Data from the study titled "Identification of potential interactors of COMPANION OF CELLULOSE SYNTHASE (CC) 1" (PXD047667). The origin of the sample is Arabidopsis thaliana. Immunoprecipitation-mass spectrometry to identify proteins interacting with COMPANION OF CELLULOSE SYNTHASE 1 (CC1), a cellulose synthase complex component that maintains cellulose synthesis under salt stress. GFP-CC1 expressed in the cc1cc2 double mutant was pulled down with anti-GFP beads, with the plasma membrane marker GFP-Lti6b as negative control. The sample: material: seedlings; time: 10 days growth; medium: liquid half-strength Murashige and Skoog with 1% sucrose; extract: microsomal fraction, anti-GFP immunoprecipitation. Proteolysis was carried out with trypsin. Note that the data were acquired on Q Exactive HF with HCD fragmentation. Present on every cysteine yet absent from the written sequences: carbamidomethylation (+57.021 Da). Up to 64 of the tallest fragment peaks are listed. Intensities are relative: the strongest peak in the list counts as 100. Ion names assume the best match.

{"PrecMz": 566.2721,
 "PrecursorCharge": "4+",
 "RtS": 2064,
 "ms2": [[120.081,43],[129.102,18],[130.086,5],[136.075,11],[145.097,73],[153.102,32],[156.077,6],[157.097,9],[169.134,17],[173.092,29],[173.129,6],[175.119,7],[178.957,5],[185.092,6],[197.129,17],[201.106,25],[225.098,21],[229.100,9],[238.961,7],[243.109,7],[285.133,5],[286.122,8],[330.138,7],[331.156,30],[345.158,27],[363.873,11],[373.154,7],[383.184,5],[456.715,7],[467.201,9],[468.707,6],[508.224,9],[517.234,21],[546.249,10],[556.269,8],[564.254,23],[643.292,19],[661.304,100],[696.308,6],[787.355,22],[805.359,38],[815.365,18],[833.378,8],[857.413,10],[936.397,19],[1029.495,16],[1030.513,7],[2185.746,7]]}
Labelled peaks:
120.081 imm F
145.097 a2
157.097 int SP-CO
169.134 int PV-CO
173.092 b2
185.092 int SP
197.129 int PV
201.106 int PM-CO
225.098 y2-H2O
229.100 int PM
243.109 y2
285.133 int FH
286.122 int PMG
330.138 y3
331.156 y6^2
345.158 y10^3
373.154 int SPMG
456.715 b9-H2O^2
467.201 y4
468.707 y9^2
508.224 y10-H2O^2
517.234 y10^2
546.249 y5-H2O
564.254 y5
643.292 y6-H2O
661.304 y6
787.355 y8-H2O
805.359 y8
815.365 b8-H2O
833.378 b8
936.397 y9
1029.495 b10
Possible peptides:
  TATSFHSTPVLSPMGSPPHSHS | 0.99
Formula: C98H148N28O32S; Calculated monoisotopic mass: 2261.0535 Da; Matched intensity: 82%; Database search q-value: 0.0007; Termini: one end was not made by the enzyme